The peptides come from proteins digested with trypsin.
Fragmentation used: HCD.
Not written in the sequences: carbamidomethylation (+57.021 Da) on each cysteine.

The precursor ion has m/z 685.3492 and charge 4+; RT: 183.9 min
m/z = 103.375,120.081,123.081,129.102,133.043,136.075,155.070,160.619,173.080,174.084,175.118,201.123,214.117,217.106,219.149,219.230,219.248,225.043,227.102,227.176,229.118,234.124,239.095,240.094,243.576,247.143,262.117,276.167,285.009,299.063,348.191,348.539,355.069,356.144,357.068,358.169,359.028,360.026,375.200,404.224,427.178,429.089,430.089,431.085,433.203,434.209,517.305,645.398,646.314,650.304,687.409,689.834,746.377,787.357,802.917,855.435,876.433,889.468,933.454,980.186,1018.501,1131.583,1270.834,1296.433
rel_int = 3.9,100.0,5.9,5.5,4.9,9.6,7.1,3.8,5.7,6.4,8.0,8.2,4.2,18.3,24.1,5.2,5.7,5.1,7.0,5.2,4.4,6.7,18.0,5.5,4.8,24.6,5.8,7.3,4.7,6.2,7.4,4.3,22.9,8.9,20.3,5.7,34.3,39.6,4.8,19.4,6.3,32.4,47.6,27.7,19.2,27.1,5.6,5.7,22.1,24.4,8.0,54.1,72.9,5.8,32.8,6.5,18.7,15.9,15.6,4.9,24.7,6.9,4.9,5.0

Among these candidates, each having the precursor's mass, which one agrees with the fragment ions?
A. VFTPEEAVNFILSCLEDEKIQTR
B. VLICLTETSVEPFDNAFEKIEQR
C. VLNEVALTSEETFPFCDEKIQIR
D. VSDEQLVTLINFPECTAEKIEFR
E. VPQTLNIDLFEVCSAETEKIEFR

A = VFTPEEAVNFILSCLEDEKIQTR. A count of matched b and y ions gives 14 for A, 1 for B, 1 for C, 1 for D and 1 for E.

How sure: 0.99
Interpreted peaks:
175.118	y1 +R
276.167	y2 +T
404.224	y3 +Q
517.305	y4 +I
645.398	y5 +K
889.468	y7 +DE
1018.501	y8 +E
1131.583	y9 +L
646.314	y10++ +C
689.834	y11++ +S
746.377	y12++ +L
802.917	y13++ +I
247.143	b2 +VF
348.191	b3 +T
855.435	b8-H2O
219.149	a2
201.123	int. LS
214.117	int. VN
227.102	int. PE
227.176	int. IL
234.124	int. NF-CO
262.117	int. NF
356.144	int. PEE
375.200	int. NFI
427.178	int. PEEA
120.081	immonium F
133.043	immonium C(cam)